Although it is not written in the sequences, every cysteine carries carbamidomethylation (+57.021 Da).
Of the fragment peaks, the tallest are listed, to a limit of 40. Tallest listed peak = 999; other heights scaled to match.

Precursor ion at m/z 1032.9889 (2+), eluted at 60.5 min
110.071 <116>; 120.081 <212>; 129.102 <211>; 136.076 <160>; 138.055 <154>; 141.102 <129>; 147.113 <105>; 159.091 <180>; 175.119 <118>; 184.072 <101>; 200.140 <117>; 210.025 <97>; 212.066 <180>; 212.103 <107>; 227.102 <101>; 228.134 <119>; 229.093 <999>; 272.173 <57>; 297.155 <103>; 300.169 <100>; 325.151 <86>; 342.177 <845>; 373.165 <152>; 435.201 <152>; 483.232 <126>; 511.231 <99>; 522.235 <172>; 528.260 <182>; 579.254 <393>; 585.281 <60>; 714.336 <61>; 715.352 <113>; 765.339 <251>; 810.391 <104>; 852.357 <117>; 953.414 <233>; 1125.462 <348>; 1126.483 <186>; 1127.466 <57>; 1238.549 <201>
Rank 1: NNIWWLIGDTSWGSGCAK, 99%
Mods: only the fixed ones
Chemical formula: C93H133N25O27S
Mass error: +5.3 ppm
Backbone bonds with an ion: 12 of 17
Organism: Homo sapiens
Neutral mass: 2063.963 Da
Stretches of unproven order: G8-D9, T10-S11, G15-A17
Labelled peaks: 147.11 = y1, 435.20 = y4, 522.24 = y5, 579.25 = y6, 765.34 = y7, 953.41 = y9, 1125.46 = y11, 1238.55 = y12, 229.09 = b2, 342.18 = b3, 528.26 = b4, 714.34 = b5, 129.10 = y1-H2O, 200.14 = y2-H2O, 212.07 = b2-NH3, 325.15 = b3-NH3, 511.23 = b4-NH3, 810.39 = b6-NH3, 228.13 = int. NI, 300.17 = int. IW, 373.17 = int. WW, 159.09 = immonium W

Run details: Sample organism: Homo sapiens. Conditions of this sample: material: ejaculated spermatozoa. Protease for the digest: trypsin. Fragmented by HCD.